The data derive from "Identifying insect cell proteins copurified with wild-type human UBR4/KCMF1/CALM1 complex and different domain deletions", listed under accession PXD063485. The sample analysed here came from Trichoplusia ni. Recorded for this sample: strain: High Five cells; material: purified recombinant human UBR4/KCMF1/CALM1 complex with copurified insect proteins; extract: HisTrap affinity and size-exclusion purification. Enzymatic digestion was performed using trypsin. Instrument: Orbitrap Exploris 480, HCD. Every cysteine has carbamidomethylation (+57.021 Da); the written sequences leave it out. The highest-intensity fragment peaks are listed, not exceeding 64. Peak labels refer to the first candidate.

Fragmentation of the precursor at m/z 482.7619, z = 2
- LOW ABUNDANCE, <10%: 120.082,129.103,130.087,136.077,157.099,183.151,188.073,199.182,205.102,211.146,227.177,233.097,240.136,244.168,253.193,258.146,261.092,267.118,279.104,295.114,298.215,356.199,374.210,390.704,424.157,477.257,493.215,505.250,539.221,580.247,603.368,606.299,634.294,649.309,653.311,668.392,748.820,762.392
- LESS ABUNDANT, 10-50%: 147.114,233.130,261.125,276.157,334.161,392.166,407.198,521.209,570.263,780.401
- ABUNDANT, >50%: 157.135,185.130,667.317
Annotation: 147.114 = y1 | 276.157 = y2 | 407.198 = y3 | 570.263 = y4 | 667.317 = y5 | 334.161 = y5 2+ | 780.401 = y6 | 390.704 = y6 2+ | 185.130 = b2 | 298.215 = b3 | 129.103 = y1-H2O | 130.087 = y1-NH3 | 258.146 = y2-H2O | 649.309 = y5-H2O | 762.392 = y6-H2O | 157.135 = a2 | 183.151 = int. LP-CO | 199.182 = int. LL-CO | 211.146 = int. LP | 227.177 = int. LL | 233.097 = int. ME-CO | 233.130 = int. PY-CO | 261.092 = int. ME | 261.125 = int. PY | 267.118 = int. YM-CO | 295.114 = int. YM | 374.210 = int. LPY | 392.166 = int. PYM | 424.157 = int. YME | 505.250 = int. LPYM | 521.209 = int. PYME | 136.077 = imm(Y)
Best candidate: ALLPYMEK 99%
Mods: none | Monoisotopic mass: 963.5099 Da | Cleavages seen: 6 of 7 | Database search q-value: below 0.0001 | Residues the ladder does not order: A1-L2